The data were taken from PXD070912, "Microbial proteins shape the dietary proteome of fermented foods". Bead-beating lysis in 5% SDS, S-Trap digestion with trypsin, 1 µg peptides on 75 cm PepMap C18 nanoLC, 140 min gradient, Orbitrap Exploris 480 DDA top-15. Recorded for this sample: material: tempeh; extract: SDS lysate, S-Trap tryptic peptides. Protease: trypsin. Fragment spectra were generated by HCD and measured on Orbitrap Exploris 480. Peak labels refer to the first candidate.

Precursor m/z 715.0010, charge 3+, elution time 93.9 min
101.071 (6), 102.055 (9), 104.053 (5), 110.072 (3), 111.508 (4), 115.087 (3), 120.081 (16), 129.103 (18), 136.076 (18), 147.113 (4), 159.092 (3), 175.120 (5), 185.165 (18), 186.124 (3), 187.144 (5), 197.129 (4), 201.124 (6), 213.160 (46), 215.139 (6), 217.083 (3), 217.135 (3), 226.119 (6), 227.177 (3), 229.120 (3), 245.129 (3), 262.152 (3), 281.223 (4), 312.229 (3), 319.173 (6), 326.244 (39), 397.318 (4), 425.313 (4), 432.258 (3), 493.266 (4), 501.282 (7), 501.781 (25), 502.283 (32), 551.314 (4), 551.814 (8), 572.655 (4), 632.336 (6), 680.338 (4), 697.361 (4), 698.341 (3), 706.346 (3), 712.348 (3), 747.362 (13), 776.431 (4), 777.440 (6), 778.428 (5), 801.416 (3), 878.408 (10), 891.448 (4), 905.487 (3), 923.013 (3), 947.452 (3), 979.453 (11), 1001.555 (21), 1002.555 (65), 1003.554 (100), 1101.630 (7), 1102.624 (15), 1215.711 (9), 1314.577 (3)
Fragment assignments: immonium Y (136.076); y7 (747.362); y9 (979.453); y8 (878.408); immonium E (102.055); y3 (319.173); y6 (632.336); b2 (215.139); y1 (175.120); a2 (187.144); immonium M (104.053); b2-H2O (197.129); y2 (262.152); y4 (432.258); y12 (1314.577); b7-H2O (698.341)
Sequence: ITADSLDLDGYTMDEALGSR
Chance of being right: 99%
Other candidates: none close
Modified residues: none
Chemical formula: C89H143N23O36S
Calculated mass: 2141.9787 Da
Matched intensity: 17%
Observed mass: 2141.981 Da